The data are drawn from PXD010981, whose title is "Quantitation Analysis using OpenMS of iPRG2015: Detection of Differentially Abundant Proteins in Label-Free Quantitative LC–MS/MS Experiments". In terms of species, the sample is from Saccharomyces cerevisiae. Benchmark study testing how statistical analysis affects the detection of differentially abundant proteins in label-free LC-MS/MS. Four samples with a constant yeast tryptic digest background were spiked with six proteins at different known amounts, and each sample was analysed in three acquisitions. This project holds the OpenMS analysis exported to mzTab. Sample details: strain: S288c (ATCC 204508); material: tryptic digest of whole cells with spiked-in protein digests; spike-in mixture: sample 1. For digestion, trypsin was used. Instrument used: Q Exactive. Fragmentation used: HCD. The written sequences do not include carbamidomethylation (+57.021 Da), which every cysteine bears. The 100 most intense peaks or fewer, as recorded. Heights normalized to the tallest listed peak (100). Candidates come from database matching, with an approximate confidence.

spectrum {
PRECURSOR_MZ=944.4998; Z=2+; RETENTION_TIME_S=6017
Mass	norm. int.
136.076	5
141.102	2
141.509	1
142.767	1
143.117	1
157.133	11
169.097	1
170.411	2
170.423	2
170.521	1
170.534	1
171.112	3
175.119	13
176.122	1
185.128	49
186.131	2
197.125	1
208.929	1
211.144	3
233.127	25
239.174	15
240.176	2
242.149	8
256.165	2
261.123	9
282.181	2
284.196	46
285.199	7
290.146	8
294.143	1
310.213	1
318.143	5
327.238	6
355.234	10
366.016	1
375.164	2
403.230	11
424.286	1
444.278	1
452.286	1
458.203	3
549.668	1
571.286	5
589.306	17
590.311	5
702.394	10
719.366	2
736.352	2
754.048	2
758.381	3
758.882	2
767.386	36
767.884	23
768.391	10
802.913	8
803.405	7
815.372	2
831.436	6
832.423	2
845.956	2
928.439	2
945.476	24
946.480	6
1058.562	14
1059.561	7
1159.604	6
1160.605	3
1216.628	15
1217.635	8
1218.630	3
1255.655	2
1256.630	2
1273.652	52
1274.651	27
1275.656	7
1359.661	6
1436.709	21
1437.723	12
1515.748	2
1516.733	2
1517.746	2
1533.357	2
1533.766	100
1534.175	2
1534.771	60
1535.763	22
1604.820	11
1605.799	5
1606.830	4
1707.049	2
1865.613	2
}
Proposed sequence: IAVAPYGGTLNELWLDR
Confidence: very high, 99%
Precursor error: -2.1 ppm | Cleavages seen: 14 of 16 | Protein's organism: Saccharomyces cerevisiae | Observed mass: 1886.985 Da
Matched peaks:
m/z 136.076: imm Y
m/z 141.102: AP-CO internal
m/z 143.117: AV-CO internal
m/z 157.133: a2+
m/z 169.097: AP internal
m/z 171.112: AV internal
m/z 175.119: y1+
m/z 176.122: y1+ isotope
m/z 185.128: b2+
m/z 186.131: b2+ isotope
m/z 233.127: PY-CO internal
m/z 242.149: AVA internal
m/z 261.123: PY internal
m/z 284.196: b3+
m/z 285.199: b3+ isotope
m/z 290.146: y2+
m/z 318.143: PYG internal
m/z 327.238: a4+
m/z 355.234: b4+
m/z 375.164: PYGG internal
m/z 403.230: y3+
m/z 452.286: b5+
m/z 589.306: y4+
m/z 590.311: y4+ isotope
m/z 702.394: y5+
m/z 758.381: y13-H2O++
m/z 758.882: y13-H2O++ isotope
m/z 767.386: y13++
m/z 767.884: y13++ isotope
m/z 768.391: y13++ 2nd isotope
m/z 802.913: y14++
m/z 831.436: y6+
m/z 1058.562: y8+
m/z 1059.561: y8+ isotope
m/z 1159.604: y9+
m/z 1160.605: y9+ isotope
m/z 1216.628: y10+
m/z 1217.635: y10+ isotope
m/z 1218.630: y10+ 2nd isotope
m/z 1255.655: y11-H2O+
m/z 1256.630: y11-NH3+
m/z 1273.652: y11+
m/z 1274.651: y11+ isotope
m/z 1275.656: y11+ 2nd isotope
m/z 1436.709: y12+
m/z 1437.723: y12+ isotope
m/z 1515.748: y13-H2O+
m/z 1516.733: y13-NH3+
m/z 1517.746: y13-NH3+ isotope
m/z 1533.766: y13+
m/z 1534.771: y13+ isotope
m/z 1535.763: y13+ 2nd isotope
m/z 1604.820: y14+